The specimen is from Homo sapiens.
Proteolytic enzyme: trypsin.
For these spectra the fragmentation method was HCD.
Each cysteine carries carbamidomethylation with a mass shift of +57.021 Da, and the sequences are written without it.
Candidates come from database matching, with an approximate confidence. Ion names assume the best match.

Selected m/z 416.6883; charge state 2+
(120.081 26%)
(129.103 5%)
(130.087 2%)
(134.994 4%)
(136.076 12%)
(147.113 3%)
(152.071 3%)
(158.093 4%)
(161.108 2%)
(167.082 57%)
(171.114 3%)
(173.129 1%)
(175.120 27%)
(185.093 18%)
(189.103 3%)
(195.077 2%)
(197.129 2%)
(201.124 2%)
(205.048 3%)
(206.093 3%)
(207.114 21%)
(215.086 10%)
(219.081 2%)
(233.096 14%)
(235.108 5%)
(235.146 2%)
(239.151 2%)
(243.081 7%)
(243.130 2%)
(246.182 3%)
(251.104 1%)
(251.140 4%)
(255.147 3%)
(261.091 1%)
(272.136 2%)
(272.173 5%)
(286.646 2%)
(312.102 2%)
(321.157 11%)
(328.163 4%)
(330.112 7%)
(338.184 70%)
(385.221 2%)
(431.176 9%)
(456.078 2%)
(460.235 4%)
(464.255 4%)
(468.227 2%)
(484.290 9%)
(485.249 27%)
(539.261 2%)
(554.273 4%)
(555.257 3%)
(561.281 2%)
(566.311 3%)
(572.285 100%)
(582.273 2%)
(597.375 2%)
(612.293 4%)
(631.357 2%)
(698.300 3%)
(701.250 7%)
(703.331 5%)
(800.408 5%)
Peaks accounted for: 572.285: y4; 338.184: y2; 175.120: y1; 485.249: y3; 120.081: F immonium; 207.114: SF-CO internal; 233.096: a2; 136.076: Y immonium; 321.157: y2-NH3; 243.081: b2-H2O; 330.112: b3-H2O; 703.331: y5; 235.108: SF internal; 554.273: y4-H2O; 158.093: y1-NH3; 555.257: y4-NH3; 219.081: MS internal; 286.646: y4(2+); 468.227: y3-NH3; 261.091: b2
Likeliest peptide: EMSFYR, probability 0.99
Calculated mass: 831.3585 Da
Mass error: +4.2 ppm
Bond coverage: 5 of 5
Precursor neutral mass: 831.362 Da
Order not fixed by the main ion series: none